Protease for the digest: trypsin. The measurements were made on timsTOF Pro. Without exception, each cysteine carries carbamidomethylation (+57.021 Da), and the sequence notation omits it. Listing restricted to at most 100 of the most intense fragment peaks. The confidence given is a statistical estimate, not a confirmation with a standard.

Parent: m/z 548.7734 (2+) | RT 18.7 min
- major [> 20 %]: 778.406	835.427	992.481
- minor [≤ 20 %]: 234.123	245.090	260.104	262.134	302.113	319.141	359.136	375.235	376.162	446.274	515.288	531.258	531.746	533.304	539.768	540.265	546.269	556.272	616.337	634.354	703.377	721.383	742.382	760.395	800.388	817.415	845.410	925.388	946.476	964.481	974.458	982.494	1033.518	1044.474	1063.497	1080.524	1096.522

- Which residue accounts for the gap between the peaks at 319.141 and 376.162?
  Measured gap 57.021 versus residue mass 57.021: a match to glycine (G).

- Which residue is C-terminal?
  Arginine, written R.

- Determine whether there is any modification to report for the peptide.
  No.

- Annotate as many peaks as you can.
  375.235: y3 +ISR
446.274: y4 +A
533.304: y5 +S
634.354: y6 +T
721.383: y7 +S
778.406: y8 +G
835.427: y9 +G
982.494: y10 +F
319.141: b3 +NFG
376.162: b4 +G
616.337: y6-H2O
703.377: y7-H2O
760.395: y8-H2O
817.415: y9-H2O
964.481: y10-H2O
245.090: b2-NH3
302.113: b3-NH3
359.136: b4-NH3
234.123: a2
539.768: prec-H2O++
540.265: prec-NH3++

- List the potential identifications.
  NFGGSTSAISR, probability 99%

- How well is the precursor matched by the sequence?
  Using the theoretical m/z of 548.7727, one obtains an error of +1.2 ppm.

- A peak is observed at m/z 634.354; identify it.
  m/z 634.354 = y6; the last 6 residues (TSAISR), charge 1+.

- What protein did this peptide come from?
  TonB-linked outer membrane protein, SusC/RagA family (SAMN05444388_103393, A0A1M5LAZ5), residues 158 to 168.

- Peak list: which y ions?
  y3, y4, y5, y6, y7, y8, y9 and y10.